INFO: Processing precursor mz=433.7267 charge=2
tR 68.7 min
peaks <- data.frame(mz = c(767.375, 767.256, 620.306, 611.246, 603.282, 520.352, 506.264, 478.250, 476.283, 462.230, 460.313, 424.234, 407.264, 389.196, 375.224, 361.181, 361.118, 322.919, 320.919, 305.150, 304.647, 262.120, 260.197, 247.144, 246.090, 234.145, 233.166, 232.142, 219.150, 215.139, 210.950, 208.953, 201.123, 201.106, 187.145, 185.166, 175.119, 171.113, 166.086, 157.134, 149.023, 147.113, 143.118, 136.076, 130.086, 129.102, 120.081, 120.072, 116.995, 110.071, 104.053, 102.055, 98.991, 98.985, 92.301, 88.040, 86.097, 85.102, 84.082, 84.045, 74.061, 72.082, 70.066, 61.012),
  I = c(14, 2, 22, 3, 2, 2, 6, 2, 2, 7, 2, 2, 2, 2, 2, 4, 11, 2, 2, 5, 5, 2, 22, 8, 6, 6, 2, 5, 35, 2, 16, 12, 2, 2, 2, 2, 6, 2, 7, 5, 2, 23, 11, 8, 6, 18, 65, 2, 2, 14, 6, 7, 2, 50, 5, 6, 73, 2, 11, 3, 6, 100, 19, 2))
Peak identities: 147.11 [y1+]; 260.20 [y2+]; 375.22 [y3+]; 506.26 [y4+]; 620.31 [y5+]; 767.38 [y6+]; 247.14 [b2+]; 129.10 [y1-H2O+]; 130.09 [y1-NH3+]; 603.28 [y5-NH3+]; 219.15 [a2+]; 246.09 [internal NM]; 262.12 [internal FN]; 361.12 [internal NMD]; 72.08 [V immonium]; 84.08 [K-NH3 immonium]; 86.10 [L/I immonium]; 88.04 [D immonium]; 104.05 [M immonium]; 120.08 [F immonium]
Assignment: VFNMDLK 99%
Modifications: none; Molecular formula: C39H63N9O11S; Bonds covered: 6 of 6; Measured neutral mass: 865.439 Da; Order not shown by the fragments: none

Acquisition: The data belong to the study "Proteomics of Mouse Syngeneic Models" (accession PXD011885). The origin of the sample is Mus musculus. Conditions of this sample: strain: EMT6; tumor type: breast cancer; extract: membrane-enriched fraction. Digestion enzyme: trypsin. Instrument and fragmentation method: Q Exactive, HCD.